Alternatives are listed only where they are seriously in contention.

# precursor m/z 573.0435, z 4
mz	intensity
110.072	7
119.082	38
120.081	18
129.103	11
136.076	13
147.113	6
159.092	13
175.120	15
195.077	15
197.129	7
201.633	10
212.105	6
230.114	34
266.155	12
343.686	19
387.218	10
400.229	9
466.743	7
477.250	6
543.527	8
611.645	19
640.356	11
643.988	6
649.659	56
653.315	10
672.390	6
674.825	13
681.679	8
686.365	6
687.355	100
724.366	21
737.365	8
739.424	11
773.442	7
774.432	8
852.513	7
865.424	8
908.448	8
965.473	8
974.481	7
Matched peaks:
175.120 → y1
201.633 → y3(2+)
212.105 → b2-H2O
230.114 → b2
266.155 → y4(2+)
387.218 → y6(2+)
611.645 → y15(3+)
649.659 → y16(3+)
674.825 → y11(2+)
687.355 → y17(3+)
908.448 → y15-NH3(2+)
965.473 → y16-NH3(2+)
ID: TQINSQLRPMMSELEERAR
Confidence: 0.90
Modified residues: none | Chemical formula: C93H161N31O32S2 | Calculated monoisotopic mass: 2288.1365 Da | Precursor error: +3.6 ppm | Share of listed intensity explained: 49% | Bond coverage: 8 of 18 | Source protein: Laminin subunit gamma-2 (LAMC2, Q13753) | Position in protein: 1132-1150 | Organism: Homo sapiens

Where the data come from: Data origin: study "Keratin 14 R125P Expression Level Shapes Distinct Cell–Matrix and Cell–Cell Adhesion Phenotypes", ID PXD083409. Source species: Homo sapiens. Experimental condition: material: integrin adhesion complexes from keratinocytes; time: 72 h culture; extract: DTBP-crosslinked integrin adhesion complex isolation, in-gel trypsin digestion. The protein sample was treated with trypsin for digestion. Instrument | Q Exactive HF.